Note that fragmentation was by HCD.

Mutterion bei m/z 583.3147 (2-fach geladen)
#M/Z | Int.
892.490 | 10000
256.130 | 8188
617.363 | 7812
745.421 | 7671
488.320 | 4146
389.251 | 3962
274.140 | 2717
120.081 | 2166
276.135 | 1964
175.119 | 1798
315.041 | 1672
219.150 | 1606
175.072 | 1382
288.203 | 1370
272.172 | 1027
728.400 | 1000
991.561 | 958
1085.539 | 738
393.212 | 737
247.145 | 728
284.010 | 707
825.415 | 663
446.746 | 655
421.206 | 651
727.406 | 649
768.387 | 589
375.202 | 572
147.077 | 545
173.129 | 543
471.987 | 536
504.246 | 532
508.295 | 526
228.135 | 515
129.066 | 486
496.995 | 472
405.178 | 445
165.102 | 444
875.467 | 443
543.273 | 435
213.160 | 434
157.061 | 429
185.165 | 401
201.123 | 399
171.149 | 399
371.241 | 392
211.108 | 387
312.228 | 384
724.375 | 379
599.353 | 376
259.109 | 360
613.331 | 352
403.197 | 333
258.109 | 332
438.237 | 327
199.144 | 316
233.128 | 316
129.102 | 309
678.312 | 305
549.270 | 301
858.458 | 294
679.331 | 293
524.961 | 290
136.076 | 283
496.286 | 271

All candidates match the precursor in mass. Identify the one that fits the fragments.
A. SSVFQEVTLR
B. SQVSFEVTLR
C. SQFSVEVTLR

SSVFQEVTLR (A). Matched ions (b and y): 15 for A, 7 for B and 7 for C.

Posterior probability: 99%
Fragment assignments: F immonium (120.081), a2 (147.077), b2-H2O (157.061), VT-CO internal (173.129), b2 (175.072), y1 (175.119), VT internal (201.123), VF-CO internal (219.150), VF internal (247.145), b3-H2O (256.130), QE internal (258.109), b3 (274.140), FQ internal (276.135), y2 (288.203), y3-H2O (371.241), VFQ internal (375.202), y3 (389.251), a4 (393.212), b4-H2O (403.197), FQE internal (405.178), b4 (421.206), y7-NH3++ (438.237), y7++ (446.746), y4 (488.320), y8++ (496.286), VFQE internal (504.246), b5 (549.270), y5-H2O (599.353), y5 (617.363), b6 (678.312), y6-H2O (727.406), y6-NH3 (728.400), y6 (745.421), y7-NH3 (875.467), y7 (892.490), y8 (991.561)